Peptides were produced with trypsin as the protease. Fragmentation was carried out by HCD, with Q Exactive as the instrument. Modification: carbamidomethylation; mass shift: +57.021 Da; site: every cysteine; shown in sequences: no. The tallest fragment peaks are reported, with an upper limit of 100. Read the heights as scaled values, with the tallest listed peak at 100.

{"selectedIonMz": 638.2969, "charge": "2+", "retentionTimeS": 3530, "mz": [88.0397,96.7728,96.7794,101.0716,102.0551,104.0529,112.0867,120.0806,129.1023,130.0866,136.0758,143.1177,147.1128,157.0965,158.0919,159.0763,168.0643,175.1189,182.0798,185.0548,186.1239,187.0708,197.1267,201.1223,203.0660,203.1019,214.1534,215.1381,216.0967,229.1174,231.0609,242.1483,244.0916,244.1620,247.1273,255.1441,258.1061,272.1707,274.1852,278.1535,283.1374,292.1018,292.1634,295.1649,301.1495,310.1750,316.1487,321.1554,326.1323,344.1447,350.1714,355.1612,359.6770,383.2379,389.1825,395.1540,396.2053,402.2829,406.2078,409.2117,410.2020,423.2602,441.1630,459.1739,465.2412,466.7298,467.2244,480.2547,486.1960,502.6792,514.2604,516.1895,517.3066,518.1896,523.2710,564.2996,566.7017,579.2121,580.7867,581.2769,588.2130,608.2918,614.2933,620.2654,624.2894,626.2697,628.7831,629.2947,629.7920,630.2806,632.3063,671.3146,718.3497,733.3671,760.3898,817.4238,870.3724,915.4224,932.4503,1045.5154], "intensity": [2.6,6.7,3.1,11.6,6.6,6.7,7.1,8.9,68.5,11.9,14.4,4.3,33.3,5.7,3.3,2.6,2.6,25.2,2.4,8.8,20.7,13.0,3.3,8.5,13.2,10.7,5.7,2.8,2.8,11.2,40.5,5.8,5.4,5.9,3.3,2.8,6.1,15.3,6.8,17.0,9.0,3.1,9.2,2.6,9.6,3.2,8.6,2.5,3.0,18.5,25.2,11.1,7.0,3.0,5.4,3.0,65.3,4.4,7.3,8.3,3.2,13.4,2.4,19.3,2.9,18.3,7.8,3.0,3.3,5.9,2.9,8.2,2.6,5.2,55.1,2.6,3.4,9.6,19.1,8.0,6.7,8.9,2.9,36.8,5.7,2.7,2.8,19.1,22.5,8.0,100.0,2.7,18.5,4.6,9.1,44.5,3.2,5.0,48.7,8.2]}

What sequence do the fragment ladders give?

The 2+ precursor ion, m/z 638.2969, has neutral mass 1274.579 Da.

Reading from the C-terminal end, the y series starts at water plus a proton (19.018):
y1 147.1128: +128.0950 = K
y2 278.1535: +131.0407 = M
y3 406.2078: +128.0543 = Q
y5 632.3063: +226.0985 = a gap, perhaps E + P
y6 760.3898: +128.0835 = K
y7 817.4238: +57.0340 = G
y8 932.4503: +115.0265 = D
y9 1045.5154: +113.0651 = L/I
Subtract the last y ion from the whole peptide (MH+): 230.07 = a gap, perhaps D + D, or E + T

Start at 1.007 (a proton) and follow the b series from the N-terminus:
b2 231.0609: +230.0536 = perhaps D + D
b3 344.1447: +113.0838 = L/I
b4 459.1739: +115.0292 = D
b5 516.1895: +57.0156 = G
b? 870.3724: +354.1829 = an unassigned stretch
From: last b ion; to: whole peptide (MH+ - H2O); difference: 387.20 = an unassigned stretch

Sequence with mass gaps: [gap 230.0536]LDGK[gap 226.0985]QMK. L = Leu or Ile.

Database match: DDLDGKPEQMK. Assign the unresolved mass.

DD accounts for the 230.0536 gap (calc. 230.054).
PE accounts for the 226.0985 gap (calc. 226.095).
The peptide's calculated mass is 1274.581 Da.

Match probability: 99%
Peaks accounted for: 147.1128 (y1), 278.1535 (y2), 406.2078 (y3), 632.3063 (y5), 760.3898 (y6), 817.4238 (y7), 409.2117 (y7 2+), 932.4503 (y8), 466.7298 (y8 2+), 1045.5154 (y9), 523.2710 (y9 2+), 580.7867 (y10 2+), 231.0609 (b2), 344.1447 (b3), 459.1739 (b4), 516.1895 (b5), 870.3724 (b8), 129.1023 (y1-H2O), 130.0866 (y1-NH3), 389.1825 (y3-NH3), 614.2933 (y5-H2O), 915.4224 (y8-NH3), 514.2604 (y9-H2O 2+), 326.1323 (b3-H2O), 441.1630 (b4-H2O), 626.2697 (b6-H2O), 88.0397 (a1), 203.0660 (a2), 316.1487 (a3), 629.2947 (precursor-H2O 2+), 629.7920 (precursor-NH3 2+), 186.1239 (int GK), 201.1223 (int DL-CO), 229.1174 (int DL), 258.1061 (int EQ), 301.1495 (int DGK), 355.1612 (int PEQ), 101.0716 (immonium Q), 102.0551 (immonium E), 104.0529 (immonium M)